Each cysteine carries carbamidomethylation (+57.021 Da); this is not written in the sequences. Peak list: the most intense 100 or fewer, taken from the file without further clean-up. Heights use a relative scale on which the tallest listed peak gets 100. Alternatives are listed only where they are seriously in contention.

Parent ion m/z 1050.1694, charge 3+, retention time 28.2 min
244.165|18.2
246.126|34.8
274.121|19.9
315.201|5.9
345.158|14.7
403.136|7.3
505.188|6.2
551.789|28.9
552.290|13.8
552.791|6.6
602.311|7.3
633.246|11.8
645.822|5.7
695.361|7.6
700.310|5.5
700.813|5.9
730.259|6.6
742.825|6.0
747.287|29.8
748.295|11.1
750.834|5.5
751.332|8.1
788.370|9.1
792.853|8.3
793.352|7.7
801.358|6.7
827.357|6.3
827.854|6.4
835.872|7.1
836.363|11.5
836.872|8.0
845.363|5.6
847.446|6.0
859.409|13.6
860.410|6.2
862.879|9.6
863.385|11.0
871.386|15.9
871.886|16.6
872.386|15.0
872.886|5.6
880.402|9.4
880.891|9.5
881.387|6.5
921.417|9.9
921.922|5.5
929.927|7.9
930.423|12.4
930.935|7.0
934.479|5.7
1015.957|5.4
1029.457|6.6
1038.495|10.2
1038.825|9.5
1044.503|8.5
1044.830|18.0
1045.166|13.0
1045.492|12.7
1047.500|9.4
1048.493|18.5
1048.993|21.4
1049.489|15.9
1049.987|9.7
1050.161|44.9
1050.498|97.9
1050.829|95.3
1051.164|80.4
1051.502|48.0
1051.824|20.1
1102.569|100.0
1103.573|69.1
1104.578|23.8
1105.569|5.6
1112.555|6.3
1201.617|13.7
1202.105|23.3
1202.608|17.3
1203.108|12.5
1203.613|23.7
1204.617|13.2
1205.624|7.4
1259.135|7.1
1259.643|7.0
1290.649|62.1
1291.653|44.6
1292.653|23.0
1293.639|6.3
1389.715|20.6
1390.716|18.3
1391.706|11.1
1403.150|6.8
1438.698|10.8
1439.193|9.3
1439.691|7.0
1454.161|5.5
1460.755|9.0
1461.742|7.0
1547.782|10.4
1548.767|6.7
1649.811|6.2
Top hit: CIACQNPGKQNQTTSAVSTPASSETSKAPK - high, 99%
Molecular formula: C127H214N40O49S2
Calculated mass: 3147.4925 Da
Precursor error: -1.9 ppm
Intensity explained: 70%
Backbone bonds with an ion: 18 of 29
Source protein: E3 SUMO-protein ligase RanBP2 (RANBP2, P49792)
Measured neutral mass: 3147.486 Da
Order not shown by the fragments: C1-I2, P7-K9, Q10-Q12, P20-A21, S23-K27, P29-K30
Marked peaks: 244.165 (y2), 246.126 (a2), 274.121 (b2), 315.201 (y3), 345.158 (b3), 403.136 (int(CQN)), 505.188 (b4), 551.789 (y11++), 552.290 (y11++ M+1), 552.791 (y11++ M+2), 602.311 (y12++), 633.246 (b5), 645.822 (y13++), 695.361 (y14++), 700.310 (b12++), 700.813 (b12++ M+1), 730.259 (b6-NH3), 747.287 (b6), 748.295 (b6 M+1), 750.834 (b13++), 751.332 (b13++ M+1), 801.358 (b14++), 835.872 (b15-H2O++), 836.363 (b15-NH3++), 836.872 (b15-NH3++ M+1), 847.446 (y8), 871.386 (b16-H2O++), 871.886 (b16-H2O++ M+1), 872.386 (b16-H2O++ M+2), 872.886 (b16-H2O++ M+3), 921.417 (b17-NH3++), 921.922 (b17-NH3++ M+1), 929.927 (b17++), 930.423 (b17++ M+1), 934.479 (y9), 1029.457 (b9), 1050.161 (prec+++), 1050.498 (prec+++ M+1), 1050.829 (prec+++ M+2), 1051.164 (prec+++ M+3), 1102.569 (y11), 1103.573 (y11 M+1), 1104.578 (y11 M+2), 1201.617 (y24++), 1203.613 (y12), 1204.617 (y12 M+1), 1205.624 (y12 M+2), 1290.649 (y13), 1291.653 (y13 M+1), 1292.653 (y13 M+2), 1389.715 (y14), 1390.716 (y14 M+1), 1460.755 (y15), 1547.782 (y16)

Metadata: The sample comes from Homo sapiens. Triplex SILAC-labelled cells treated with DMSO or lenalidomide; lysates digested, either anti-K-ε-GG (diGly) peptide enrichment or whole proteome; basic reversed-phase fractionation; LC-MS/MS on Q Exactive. Recorded for this sample: extract: whole proteome; method: triplex SILAC (light/medium/heavy), basic reversed-phase fractionation, Q Exactive; silac mix: light lenalidomide 1 uM, medium lenalidomide 10 uM, heavy DMSO; fraction: 18. The enzyme used for digestion was trypsin. MS2 fragmentation method: HCD.